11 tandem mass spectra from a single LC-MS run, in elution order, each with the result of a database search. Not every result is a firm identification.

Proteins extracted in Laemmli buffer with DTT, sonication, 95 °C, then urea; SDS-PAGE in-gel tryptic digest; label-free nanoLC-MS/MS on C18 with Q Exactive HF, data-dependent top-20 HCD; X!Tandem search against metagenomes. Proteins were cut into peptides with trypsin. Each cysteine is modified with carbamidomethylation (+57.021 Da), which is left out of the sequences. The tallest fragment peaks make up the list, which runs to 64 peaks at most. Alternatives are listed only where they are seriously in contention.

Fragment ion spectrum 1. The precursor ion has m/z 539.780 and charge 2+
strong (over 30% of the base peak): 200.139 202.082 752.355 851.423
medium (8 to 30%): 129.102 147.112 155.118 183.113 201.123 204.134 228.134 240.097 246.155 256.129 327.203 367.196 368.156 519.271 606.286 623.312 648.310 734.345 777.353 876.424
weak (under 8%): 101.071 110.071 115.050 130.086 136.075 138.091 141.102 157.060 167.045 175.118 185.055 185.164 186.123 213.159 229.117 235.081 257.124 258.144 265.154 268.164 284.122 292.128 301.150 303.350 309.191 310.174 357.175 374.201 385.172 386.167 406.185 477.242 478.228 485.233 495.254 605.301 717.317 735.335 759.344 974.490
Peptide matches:
1. NLVEQQYGK (confidence 99%)
Fragment annotation:
101.071 imm Q
129.102 y1-H2O
130.086 y1-NH3
136.075 imm Y
147.112 y1
185.164 internal LV-CO
186.123 y2-H2O
200.139 a2
201.123 internal VE-CO
204.134 y2
213.159 internal LV
228.134 b2
229.117 internal VE
257.124 internal QQ
292.128 internal QY
309.191 b3-H2O
310.174 b3-NH3
327.203 b3
357.175 internal VEQ
367.196 y3
368.156 internal EQQ-H2O
386.167 internal EQQ
477.242 y4-H2O
478.228 y4-NH3
485.233 internal VEQQ
495.254 y4
606.286 y5-NH3
623.312 y5
734.345 y6-H2O
735.335 y6-NH3
752.355 y6
851.423 y7
Apparently also in the isolation window: SNVEELCAR/2 at m/z 539.25, with y1 175.118, b2 202.082, y2 246.155, b3 301.150, y3 406.185, y4 519.271, y5 648.310, y6 777.353, y7 876.424

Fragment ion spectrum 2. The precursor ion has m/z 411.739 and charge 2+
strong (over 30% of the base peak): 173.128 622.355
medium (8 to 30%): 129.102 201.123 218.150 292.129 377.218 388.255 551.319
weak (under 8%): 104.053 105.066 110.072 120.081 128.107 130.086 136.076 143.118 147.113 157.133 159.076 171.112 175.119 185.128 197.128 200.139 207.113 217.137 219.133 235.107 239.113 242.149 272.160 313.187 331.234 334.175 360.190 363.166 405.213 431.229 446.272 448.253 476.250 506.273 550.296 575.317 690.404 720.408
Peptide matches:
1. SIAYGIAK (confidence 95%)
Fragment annotation:
129.102 y1-H2O
130.086 y1-NH3
136.076 imm Y
143.118 internal GI-CO
147.113 y1
157.133 internal IA-CO
171.112 internal GI
173.128 a2
185.128 internal IA
200.139 y2-H2O
201.123 b2
207.113 internal AY-CO
218.150 y2
235.107 internal AY
242.149 internal GIA
272.160 b3
292.129 internal AYG
331.234 y3
334.175 internal YGI
388.255 y4
405.213 internal IAYG
551.319 y5
622.355 y6

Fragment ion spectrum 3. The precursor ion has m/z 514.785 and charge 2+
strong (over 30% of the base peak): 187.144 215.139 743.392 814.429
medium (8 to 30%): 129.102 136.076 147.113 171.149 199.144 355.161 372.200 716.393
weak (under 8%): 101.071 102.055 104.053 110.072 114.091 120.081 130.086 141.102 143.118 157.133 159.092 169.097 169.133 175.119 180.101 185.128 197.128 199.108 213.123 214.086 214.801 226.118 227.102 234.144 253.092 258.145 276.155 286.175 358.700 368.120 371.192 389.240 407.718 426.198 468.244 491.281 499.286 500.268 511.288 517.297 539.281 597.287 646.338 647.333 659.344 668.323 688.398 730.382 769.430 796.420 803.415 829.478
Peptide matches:
1. TLAPEQLEK (confidence 99%)
Fragment annotation:
101.071 imm Q
102.055 imm E
129.102 y1-H2O
130.086 y1-NH3
141.102 internal AP-CO
147.113 y1
157.133 internal LA-CO
169.097 internal AP
185.128 internal LA
187.144 a2
197.128 b2-H2O
199.108 internal PE-CO
215.139 b2
227.102 internal PE
258.145 y2-H2O
276.155 y2
286.175 b3
355.161 internal PEQ
371.192 internal EQL
372.200 y6^2+
389.240 y3
407.718 y7^2+
426.198 internal APEQ
468.244 internal PEQL
499.286 y4-H2O
500.268 y4-NH3
517.297 y4
597.287 internal PEQLE
646.338 y5
743.392 y6
796.420 y7-H2O
814.429 y7

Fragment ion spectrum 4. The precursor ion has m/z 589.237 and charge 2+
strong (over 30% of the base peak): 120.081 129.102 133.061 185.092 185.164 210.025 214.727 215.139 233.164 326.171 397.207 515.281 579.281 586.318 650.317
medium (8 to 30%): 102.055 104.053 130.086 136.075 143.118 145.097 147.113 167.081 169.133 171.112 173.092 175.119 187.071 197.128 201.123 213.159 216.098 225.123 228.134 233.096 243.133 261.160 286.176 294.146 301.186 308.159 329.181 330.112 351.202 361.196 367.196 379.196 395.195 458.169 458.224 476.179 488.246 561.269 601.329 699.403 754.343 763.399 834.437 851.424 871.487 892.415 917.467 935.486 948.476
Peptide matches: none found
Several fragments fit a peptide of similar m/z: EITALAPSTM[Oxidation]K/2 at m/z 589.31, with y1 147.113, b2 243.133, y2 294.146, y3 395.195, y5 579.281, y6 650.317, y7 763.399, y8 834.437, y9 935.486

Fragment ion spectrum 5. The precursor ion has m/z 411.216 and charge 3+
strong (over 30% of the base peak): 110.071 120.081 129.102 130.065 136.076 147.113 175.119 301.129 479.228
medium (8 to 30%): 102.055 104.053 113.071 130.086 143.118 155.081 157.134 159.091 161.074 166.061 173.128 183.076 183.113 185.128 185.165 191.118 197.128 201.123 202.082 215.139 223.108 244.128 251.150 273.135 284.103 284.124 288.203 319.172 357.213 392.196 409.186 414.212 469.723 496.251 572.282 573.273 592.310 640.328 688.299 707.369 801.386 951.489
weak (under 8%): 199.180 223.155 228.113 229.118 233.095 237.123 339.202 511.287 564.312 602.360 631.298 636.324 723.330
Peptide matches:
1. DKLPGEISGGMK (confidence 99%)
Fragment annotation:
102.055 imm E
104.053 imm M
129.102 y1-H2O
130.086 y1-NH3
147.113 y1
244.128 b2
339.202 b3-H2O
357.213 b3
392.196 y4
479.228 y5
511.287 b5
592.310 y6
640.328 b6

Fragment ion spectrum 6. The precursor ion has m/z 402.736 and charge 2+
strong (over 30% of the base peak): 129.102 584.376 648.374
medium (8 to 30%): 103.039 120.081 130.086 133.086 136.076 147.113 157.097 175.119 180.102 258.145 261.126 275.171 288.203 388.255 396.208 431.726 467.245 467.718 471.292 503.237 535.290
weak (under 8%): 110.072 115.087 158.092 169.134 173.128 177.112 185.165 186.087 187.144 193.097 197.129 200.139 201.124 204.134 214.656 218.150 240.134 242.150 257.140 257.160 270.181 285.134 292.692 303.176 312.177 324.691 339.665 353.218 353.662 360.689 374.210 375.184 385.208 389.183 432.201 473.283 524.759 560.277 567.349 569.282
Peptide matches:
1. GVLM[Oxidation]LQK (confidence 85%)
2. something else (confidence 15%)
Fragment annotation:
129.102 a2
130.086 y1-NH3
147.113 y1
157.097 b2
257.160 y2-H2O
258.145 y2-NH3
270.181 b3
275.171 y2
292.692 y5-CH4SO^2+
324.691 y5^2+
353.218 b4-CH4SO
374.210 internal LM[Oxidation]L
388.255 y3
389.183 internal M[Oxidation]LQ
471.292 y4-CH4SO
535.290 y4
584.376 y5-CH4SO
648.374 y5

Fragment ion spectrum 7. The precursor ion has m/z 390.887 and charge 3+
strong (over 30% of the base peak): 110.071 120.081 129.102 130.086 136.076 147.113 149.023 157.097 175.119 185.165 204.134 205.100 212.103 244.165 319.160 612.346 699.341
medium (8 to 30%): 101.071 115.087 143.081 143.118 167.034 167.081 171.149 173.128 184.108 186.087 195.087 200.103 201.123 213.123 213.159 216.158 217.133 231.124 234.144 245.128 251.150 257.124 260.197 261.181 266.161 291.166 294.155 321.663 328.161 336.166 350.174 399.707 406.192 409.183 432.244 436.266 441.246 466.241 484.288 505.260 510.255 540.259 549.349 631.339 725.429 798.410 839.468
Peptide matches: no peptide assigned

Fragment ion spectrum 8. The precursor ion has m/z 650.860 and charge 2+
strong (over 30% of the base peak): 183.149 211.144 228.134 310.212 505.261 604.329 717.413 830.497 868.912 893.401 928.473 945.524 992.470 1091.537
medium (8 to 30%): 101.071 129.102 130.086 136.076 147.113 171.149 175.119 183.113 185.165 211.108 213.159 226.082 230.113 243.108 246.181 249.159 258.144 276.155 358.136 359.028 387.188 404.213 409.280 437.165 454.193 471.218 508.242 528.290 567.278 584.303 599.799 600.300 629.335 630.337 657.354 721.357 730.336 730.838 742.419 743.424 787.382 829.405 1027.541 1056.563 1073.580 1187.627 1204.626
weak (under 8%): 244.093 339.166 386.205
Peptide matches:
1. LNQDLLSAVEAK (confidence 85%)
2. LNQDLLSAVAEK (confidence 10%)
Two adjacent residues could be the other way round.
Fragment annotation under the best match:
101.071 imm Q
129.102 y1-H2O
130.086 y1-NH3
147.113 y1
211.108 b2-NH3
228.134 b2
258.144 internal SAV
339.166 b3-NH3
358.136 internal NQD
387.188 internal SAVE
454.193 b4-NH3
471.218 b4
528.290 y10-H2O^2+
567.278 b5-NH3
584.303 b5
604.329 y6
717.413 y7
830.497 y8
945.524 y9
1056.563 y10-NH3
1073.580 y10
1187.627 y11

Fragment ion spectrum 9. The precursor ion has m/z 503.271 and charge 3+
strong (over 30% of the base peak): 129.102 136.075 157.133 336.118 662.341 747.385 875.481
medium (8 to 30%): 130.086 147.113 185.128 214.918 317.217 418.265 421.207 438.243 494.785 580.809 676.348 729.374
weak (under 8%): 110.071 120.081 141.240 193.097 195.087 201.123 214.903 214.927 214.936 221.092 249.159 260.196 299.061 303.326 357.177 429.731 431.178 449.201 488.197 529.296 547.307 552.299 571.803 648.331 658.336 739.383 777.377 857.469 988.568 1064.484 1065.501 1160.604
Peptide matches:
1. ALYGEIKAEESGIK (confidence 90%)
Fragment annotation:
129.102 y1-H2O
130.086 y1-NH3
136.075 imm Y
147.113 y1
157.133 a2
185.128 b2
193.097 internal YG-CO
221.092 internal YG
260.196 y2
317.217 y3
552.299 y10^2+
571.803 y11-H2O^2+
580.809 y11^2+
1160.604 y11

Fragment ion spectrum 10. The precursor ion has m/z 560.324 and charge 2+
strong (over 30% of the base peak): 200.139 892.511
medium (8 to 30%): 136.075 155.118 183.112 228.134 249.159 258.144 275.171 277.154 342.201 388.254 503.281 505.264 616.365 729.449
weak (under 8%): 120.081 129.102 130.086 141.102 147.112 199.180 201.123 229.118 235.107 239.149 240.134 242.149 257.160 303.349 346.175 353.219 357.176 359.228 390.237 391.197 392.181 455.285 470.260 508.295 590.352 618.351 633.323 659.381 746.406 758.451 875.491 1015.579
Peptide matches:
1. NIYIIDLQK (confidence 99%)
Fragment annotation:
129.102 y1-H2O
130.086 y1-NH3
136.075 imm Y
147.112 y1
200.139 a2
201.123 internal ID-CO
228.134 b2
229.118 internal ID
242.149 internal LQ
249.159 internal IY-CO
257.160 y2-H2O
258.144 y2-NH3
275.171 y2
277.154 internal IY
342.201 internal IID
357.176 internal DLQ
388.254 y3
390.237 internal IYI
391.197 b3
455.285 internal IIDL
470.260 internal IDLQ
503.281 y4
505.264 internal YIID
616.365 y5
729.449 y6
875.491 y7-NH3
892.511 y7

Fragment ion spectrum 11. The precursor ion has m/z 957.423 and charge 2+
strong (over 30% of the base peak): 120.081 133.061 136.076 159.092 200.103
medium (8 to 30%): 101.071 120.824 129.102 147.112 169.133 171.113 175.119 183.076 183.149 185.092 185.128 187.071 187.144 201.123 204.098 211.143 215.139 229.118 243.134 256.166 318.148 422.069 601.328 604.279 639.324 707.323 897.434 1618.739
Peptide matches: unknown